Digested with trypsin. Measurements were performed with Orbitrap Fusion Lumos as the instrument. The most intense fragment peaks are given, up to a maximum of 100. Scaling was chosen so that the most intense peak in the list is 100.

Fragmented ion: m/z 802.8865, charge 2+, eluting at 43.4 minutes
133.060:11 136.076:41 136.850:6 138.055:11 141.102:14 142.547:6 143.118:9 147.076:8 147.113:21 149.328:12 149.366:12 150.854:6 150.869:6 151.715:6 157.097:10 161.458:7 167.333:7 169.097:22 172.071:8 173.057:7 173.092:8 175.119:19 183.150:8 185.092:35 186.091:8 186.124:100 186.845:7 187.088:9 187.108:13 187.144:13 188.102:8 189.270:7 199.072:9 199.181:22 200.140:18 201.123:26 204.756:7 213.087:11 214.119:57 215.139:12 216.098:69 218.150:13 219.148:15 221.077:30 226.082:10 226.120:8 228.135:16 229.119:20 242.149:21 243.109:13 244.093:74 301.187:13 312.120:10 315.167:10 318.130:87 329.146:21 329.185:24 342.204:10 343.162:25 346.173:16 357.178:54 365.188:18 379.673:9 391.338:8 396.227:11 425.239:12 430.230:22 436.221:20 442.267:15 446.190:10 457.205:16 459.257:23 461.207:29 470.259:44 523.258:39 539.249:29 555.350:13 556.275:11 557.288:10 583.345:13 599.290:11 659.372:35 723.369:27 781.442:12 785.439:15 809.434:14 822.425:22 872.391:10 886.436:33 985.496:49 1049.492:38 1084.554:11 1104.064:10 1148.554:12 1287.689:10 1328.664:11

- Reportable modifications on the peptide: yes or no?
  Yes. Reportable: oxidation on M12.

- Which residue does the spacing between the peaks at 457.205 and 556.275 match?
  With a residue mass of 99.068, valine (V) matches the gap of 99.070.

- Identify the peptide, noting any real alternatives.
  NVDQVYYSISAM(+15.99)AK (almost certain)

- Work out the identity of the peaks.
  immonium Y at 136.076, y1+ at 147.113, a2+ at 186.124, y2-H2O+ at 200.140, y2-NH3+ at 201.123, b2+ at 214.119, y2+ at 218.150, y3-CH4SO+ at 301.187, b3-NH3+ at 312.120, b3+ at 329.146, internal VDQ at 343.162, y3+ at 365.188, y4+ at 436.221, b4+ at 457.205, y5-CH4SO+ at 459.257, y5+ at 523.258, b5-NH3+ at 539.249, b5+ at 556.275, y7-CH4SO+ at 659.372, y7+ at 723.369, y8+ at 886.436, y9-CH4SO+ at 985.496, y9+ at 1049.492, y10+ at 1148.554

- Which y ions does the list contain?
  y1, y2, y3, y4, y5, y7, y8, y9 and y10.